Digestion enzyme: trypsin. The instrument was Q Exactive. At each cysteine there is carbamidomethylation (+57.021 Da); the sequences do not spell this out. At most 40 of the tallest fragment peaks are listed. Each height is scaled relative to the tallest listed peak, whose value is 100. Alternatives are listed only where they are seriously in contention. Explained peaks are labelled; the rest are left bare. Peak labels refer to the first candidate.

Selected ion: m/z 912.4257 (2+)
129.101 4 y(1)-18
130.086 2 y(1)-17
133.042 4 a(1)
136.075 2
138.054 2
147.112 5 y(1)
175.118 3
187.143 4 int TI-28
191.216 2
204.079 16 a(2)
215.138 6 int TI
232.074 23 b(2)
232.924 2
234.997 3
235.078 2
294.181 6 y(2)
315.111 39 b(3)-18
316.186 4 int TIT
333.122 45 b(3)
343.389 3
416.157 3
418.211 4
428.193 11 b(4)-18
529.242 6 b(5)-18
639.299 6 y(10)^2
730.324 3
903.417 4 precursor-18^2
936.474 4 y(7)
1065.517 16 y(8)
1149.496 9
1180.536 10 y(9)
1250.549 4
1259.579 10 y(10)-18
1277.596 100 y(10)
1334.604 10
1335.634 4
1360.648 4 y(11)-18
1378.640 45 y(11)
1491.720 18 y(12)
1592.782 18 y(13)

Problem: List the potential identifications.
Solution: CATITPDEERVEEFK
Conf.: almost certain, 99%
Other contenders: none

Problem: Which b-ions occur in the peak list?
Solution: b2 and b3.

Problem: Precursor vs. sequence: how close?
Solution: Error -2.1 ppm vs. calculated m/z 912.4276.